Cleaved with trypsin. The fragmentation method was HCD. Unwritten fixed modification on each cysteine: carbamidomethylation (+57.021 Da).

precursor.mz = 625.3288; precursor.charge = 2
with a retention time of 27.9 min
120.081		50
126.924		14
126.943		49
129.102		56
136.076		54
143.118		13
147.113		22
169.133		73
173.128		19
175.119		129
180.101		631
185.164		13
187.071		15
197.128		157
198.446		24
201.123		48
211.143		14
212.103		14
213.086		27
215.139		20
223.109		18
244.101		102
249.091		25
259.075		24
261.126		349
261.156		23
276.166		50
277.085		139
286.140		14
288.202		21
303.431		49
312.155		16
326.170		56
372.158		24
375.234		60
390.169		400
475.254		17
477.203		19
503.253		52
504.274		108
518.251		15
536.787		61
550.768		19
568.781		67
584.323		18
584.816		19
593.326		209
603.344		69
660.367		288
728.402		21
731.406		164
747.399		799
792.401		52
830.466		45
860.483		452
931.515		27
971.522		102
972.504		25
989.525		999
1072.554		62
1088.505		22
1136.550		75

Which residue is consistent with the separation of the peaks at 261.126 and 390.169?
The step is 129.043; glutamate (E) has residue mass 129.043 and matches it.

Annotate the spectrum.
173.128 -> int(LS-CO); 175.119 -> y1; 197.128 -> b2-CH4SO; 201.123 -> int(LS); 249.091 -> int(M[+15.9949]E-CO); 259.075 -> int(M[+15.9949]E-H2O); 261.126 -> b2; 276.166 -> y2; 277.085 -> int(M[+15.9949]E); 286.140 -> int(GVE); 326.170 -> b3-CH4SO; 372.158 -> b3-H2O; 375.234 -> y3; 390.169 -> b3; 475.254 -> a4; 477.203 -> int(M[+15.9949]ELS); 503.253 -> b4; 504.274 -> y4; 536.787 -> y10-CH4SO^2; 568.781 -> y10^2; 593.326 -> p-CH4SO^2; 603.344 -> y5; 660.367 -> y6; 747.399 -> y7; 860.483 -> y8; 971.522 -> y9-H2O; 972.504 -> y9-NH3; 989.525 -> y9; 1136.550 -> y10

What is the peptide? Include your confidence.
{"IM[+15.9949]ELSGVEVTR": 0.99}